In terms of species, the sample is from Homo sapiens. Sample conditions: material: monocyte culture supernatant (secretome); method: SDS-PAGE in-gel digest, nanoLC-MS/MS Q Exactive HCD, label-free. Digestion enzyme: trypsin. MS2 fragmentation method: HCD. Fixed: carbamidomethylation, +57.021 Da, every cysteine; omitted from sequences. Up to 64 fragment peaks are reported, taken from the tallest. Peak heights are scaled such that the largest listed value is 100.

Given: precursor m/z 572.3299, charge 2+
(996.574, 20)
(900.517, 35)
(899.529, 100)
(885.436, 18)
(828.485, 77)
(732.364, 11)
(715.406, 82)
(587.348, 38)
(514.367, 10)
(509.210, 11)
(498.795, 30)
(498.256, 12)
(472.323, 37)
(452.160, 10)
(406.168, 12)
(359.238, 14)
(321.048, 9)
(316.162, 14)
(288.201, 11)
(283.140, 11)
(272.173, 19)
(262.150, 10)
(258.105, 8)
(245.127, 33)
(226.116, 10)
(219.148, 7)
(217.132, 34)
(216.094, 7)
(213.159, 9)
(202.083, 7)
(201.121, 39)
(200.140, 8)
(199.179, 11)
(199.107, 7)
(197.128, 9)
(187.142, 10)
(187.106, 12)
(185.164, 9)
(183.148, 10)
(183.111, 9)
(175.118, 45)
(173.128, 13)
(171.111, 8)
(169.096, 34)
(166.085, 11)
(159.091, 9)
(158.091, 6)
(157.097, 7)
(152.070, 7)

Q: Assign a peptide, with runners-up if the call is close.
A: FPAIQN(deam)LALR, probability 99%

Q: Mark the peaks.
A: y1 (175.118); y2 (288.201); y3 (359.238); y4 (472.323); y5 (587.348); y6 (715.406); y7 (828.485); y8 (899.529); y9 (996.574); y9^2 (498.795); b2 (245.127); b3 (316.162); y1-NH3 (158.091); a2 (217.132); int. PA (169.096)

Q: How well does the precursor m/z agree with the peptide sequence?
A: Error in ppm: +0.4 (calculated m/z 572.3297).

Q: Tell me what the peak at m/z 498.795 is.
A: m/z 498.795, ion y9^2, the last 9 residues (PAIQNLALR), charge 2+.

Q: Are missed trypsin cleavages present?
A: No site was missed.